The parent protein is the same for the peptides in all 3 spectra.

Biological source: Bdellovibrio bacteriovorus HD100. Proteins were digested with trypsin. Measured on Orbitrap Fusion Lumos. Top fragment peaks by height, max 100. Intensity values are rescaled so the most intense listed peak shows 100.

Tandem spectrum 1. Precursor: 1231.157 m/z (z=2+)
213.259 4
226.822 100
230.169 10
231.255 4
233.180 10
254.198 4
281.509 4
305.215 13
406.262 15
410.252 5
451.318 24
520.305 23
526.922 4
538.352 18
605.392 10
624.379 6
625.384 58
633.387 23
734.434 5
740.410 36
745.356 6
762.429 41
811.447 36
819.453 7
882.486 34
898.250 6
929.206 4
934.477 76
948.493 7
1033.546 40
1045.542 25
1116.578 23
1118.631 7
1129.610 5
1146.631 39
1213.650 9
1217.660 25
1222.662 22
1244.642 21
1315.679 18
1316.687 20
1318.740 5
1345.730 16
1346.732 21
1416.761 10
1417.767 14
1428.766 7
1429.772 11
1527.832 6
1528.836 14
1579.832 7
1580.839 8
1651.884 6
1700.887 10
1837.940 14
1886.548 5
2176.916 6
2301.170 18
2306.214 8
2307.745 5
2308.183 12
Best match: [TMTpro]-TNLEGDVLAQAYAADSSK[TMTpro]
Confidence: near certain
Not ruled out: n/a
Assigned peaks: 305.215 = cleaved tag | 406.262 = b1 | 451.318 = y1 | 520.305 = b2 | 538.352 = y2 | 605.392 = a3 | 625.384 = y3 | 633.387 = b3 | 734.434 = a4 | 740.410 = y4 | 762.429 = b4 | 811.447 = y5 | 819.453 = b5 | 882.486 = y6 | 934.477 = b6 | 1033.546 = b7 | 1045.542 = y7 | 1116.578 = y8 | 1118.631 = a8 | 1129.610 = b8-NH3 | 1146.631 = b8 | 1217.660 = b9 | 1244.642 = y9 | 1315.679 = y10 | 1316.687 = y10 13C | 1345.730 = b10 | 1346.732 = b10 13C | 1416.761 = b11 | 1417.767 = b11 13C | 1428.766 = y11 | 1429.772 = y11 13C | 1527.832 = y12 | 1579.832 = b12 | 1580.839 = b12 13C

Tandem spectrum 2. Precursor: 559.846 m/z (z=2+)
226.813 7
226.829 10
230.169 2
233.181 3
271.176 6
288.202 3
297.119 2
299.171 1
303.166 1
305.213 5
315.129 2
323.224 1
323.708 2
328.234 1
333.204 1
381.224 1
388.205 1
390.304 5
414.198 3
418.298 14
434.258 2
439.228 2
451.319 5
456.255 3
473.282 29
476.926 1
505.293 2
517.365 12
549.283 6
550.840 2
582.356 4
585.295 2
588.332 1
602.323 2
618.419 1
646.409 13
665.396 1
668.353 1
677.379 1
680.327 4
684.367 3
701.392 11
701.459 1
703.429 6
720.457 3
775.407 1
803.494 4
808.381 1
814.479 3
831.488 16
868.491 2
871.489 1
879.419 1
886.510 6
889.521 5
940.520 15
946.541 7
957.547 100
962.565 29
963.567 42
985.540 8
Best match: [TMTpro]-IVEGQIR
Confidence: very likely
Not ruled out: n/a
Assigned peaks: 271.176 = y2-NH3 | 288.202 = y2 | 297.119 = internal EGQ-H2O | 299.171 = internal GQI | 305.213 = cleaved tag | 315.129 = internal EGQ | 390.304 = a1 | 414.198 = internal VEGQ | 418.298 = b1 | 456.255 = y4-NH3 | 473.282 = y4 | 517.365 = b2 | 550.840 = p-H2O++ | 585.295 = y5-NH3 | 602.323 = y5 | 618.419 = a3 | 646.409 = b3 | 684.367 = y6-NH3 | 701.392 = y6 | 703.429 = b4 | 803.494 = a5 | 831.488 = b5

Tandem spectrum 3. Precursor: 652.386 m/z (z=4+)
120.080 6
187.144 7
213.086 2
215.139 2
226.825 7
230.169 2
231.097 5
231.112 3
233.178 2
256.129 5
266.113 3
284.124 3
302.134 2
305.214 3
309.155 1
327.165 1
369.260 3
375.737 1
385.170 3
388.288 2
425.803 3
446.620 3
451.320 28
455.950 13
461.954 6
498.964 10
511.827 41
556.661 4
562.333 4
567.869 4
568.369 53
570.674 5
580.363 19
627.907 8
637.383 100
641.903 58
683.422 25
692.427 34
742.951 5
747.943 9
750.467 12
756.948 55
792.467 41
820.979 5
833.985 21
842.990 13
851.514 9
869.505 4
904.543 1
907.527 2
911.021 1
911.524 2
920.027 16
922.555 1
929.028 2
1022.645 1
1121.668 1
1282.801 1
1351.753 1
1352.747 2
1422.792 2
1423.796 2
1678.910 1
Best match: [TMTpro]-K[TMTpro]LGDLFTEATATIGEK[TMTpro]
Confidence: near certain
Not ruled out: n/a
Assigned peaks: 120.080 = immonium F | 187.144 = internal TI-CO | 213.086 = internal TE-H2O | 215.139 = internal TI | 231.097 = internal TE | 284.124 = internal TEA-H2O | 302.134 = internal TEA | 305.214 = cleaved tag | 369.260 = b1++ | 375.737 = y4++ | 425.803 = b2++ | 451.320 = y1 | 511.827 = b4++ | 568.369 = b5++ | 580.363 = y2 | 637.383 = y3 | 641.903 = b6++ | 683.422 = b7-H2O++ | 692.427 = b7++ | 747.943 = b8-H2O++ | 750.467 = y4 | 756.948 = b8++ | 792.467 = b9++ | 833.985 = b10-H2O++ | 842.990 = b10++ | 851.514 = y5 | 869.505 = b11-H2O++ | 904.543 = y6-H2O | 920.027 = b12-H2O++ | 922.555 = y6 | 929.028 = b12++ | 1022.645 = b4 | 1282.801 = b6

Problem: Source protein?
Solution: Elongation factor Ts (tsf, P61331).

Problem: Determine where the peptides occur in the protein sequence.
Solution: TNLEGDVLAQAYAADSSK (102-119), KLGDLFTEATATIGEK (120-135), IVEGQIR (234-240).

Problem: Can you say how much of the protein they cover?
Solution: That is 41 of 308 residues, so 13%.